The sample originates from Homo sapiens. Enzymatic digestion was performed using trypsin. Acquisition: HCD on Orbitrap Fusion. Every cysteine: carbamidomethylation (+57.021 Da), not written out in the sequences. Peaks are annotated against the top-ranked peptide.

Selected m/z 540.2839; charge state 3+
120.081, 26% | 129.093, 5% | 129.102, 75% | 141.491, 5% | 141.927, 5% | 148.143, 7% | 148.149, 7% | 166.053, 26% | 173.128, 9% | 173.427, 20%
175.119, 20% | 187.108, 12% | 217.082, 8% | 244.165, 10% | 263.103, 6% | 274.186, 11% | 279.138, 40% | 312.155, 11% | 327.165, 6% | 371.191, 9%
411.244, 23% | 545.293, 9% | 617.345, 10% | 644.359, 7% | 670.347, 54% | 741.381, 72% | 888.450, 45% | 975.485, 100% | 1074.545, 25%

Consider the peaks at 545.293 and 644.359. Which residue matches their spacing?
Difference 99.066, in line with valine (V) (residue mass 99.068).

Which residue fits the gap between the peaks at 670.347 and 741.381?
Difference 71.034, in line with alanine (A) (residue mass 71.037).

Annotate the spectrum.
F immonium: 120.081
y1: 175.119
internal-VS: 187.108
internal-ES: 217.082
y2: 274.186
b3-H2O: 327.165
y6^2: 371.191
y3: 411.244
b5: 545.293
b6: 644.359
y5: 670.347
y6: 741.381
y7: 888.450
y8: 975.485
y9: 1074.545

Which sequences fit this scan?
  SKESLVSFAMQHVR (98%)

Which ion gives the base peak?
Peak at m/z 975.485, assigned y8: the last 8 residues (SFAMQHVR), charge 1+.

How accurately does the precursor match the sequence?
m/z (calc) = 540.2838; error = +0.1 ppm.

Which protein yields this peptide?
DnaJ homolog subfamily C member 10 (DNAJC10, Q8IXB1), residues 221 to 234.

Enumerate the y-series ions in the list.
y1, y2, y3, y5, y6, y7, y8 and y9.